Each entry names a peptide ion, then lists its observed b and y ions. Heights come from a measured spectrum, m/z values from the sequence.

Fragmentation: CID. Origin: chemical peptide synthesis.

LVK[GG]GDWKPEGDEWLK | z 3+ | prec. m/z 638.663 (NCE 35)
213.1598	6	b2
446.2762	6	y3
455.2976	41	b3
471.2638	5	b7^2+
487.2349	53	y8^2+
512.3191	3	b4
519.7902	1	b8^2+
551.2824	13	y9^2+
575.3188	10	y4
584.3115	2	b9^2+
612.8222	3	b10^2+
627.3461	56	b5
644.3220	11	y10^2+
670.3357	3	b11^2+
690.3457	1	y5
701.8355	5	y11^2+
730.3463	100	y12^2+
734.8570	4	b12^2+
747.3672	8	y6
813.4254	20	b6
827.8966	5	b13^2+
851.4152	94	y13^2+
876.4098	5	y7
884.4387	13	b14^2+
900.9494	8	y14^2+
941.5203	8	b7
973.4625	75	y8
1101.5575	1	y9
1287.6368	3	y10

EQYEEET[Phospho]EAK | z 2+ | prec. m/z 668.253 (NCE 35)
218.1499	12	y2
258.1085	13	b2
329.1282	5	y5^2+
347.1925	10	y3
393.6495	4	y6^2+
421.1718	6	b3
458.1708	4	y7^2+
528.2065	71	y4
539.7025	100	y8^2+
550.2144	5	b4
603.7318	14	y9^2+
657.2491	96	y5
679.2570	1	b5
786.2917	88	y6
808.2996	7	b6
915.3343	74	y7
989.3135	2	b7
1078.3976	72	y8
1118.3562	2	b8
1189.3933	4	b9
1206.4562	2	y9

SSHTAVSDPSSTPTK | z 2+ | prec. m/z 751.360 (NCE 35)
312.1302	5	b3
345.2133	10	y3
413.1779	11	b4
446.2609	4	y4
484.2150	18	b5
485.2173	2	b10^2+
533.2930	2	y5
583.2834	34	b6
664.3281	65	y13^2+
670.3155	10	b7
707.8441	2	y14^2+
717.3777	100	y7
785.3424	49	b8
832.4047	17	y8
919.4367	67	y9
969.4272	1	b10
1018.5051	52	y10
1056.4592	2	b11
1089.5422	38	y11
1157.5070	9	b12
1190.5900	28	y12
1355.6074	1	b14